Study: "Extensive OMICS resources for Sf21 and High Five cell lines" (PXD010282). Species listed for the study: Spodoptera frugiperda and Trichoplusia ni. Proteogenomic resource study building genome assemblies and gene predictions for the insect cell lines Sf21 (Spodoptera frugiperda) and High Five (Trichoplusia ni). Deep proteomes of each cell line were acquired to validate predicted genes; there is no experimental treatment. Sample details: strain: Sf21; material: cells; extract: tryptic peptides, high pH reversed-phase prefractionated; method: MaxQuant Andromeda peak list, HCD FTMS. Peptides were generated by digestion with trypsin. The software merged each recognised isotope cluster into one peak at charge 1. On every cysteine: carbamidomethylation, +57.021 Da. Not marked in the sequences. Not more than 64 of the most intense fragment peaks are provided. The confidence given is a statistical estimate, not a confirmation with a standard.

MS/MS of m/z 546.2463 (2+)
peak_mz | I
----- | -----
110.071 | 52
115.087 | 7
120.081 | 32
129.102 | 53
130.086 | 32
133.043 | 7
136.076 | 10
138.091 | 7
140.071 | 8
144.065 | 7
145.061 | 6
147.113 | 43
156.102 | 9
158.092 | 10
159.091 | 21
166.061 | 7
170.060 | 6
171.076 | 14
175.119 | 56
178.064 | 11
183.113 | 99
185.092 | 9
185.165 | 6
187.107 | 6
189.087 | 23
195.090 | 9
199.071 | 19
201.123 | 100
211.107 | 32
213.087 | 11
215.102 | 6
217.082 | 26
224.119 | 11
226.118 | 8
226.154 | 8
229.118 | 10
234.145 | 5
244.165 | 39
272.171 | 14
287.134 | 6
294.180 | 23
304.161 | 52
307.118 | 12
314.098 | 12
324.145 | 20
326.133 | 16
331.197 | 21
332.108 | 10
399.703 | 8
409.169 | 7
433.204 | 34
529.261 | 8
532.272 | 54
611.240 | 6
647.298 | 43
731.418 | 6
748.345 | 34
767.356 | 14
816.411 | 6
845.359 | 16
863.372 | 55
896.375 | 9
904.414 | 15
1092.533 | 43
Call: EVDTDVEER
Match probability: 0.99
Also possible: none
Theoretical neutral mass: 1090.4778 Da
Share of listed intensity explained: 39%
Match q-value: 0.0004
Order taken from the database: E1-V2
Fragment assignments: 158.092 is y1-NH3; 175.119 is y1; 201.123 is a2; 211.107 is b2-H2O; 229.118 is b2; 287.134 is y2-NH3; 304.161 is y2; 314.098 is int(DTD-H2O); 326.133 is b3-H2O; 332.108 is int(DTD); 433.204 is y3; 532.272 is y4; 647.298 is y5; 748.345 is y6; 845.359 is y7-H2O; 863.372 is y7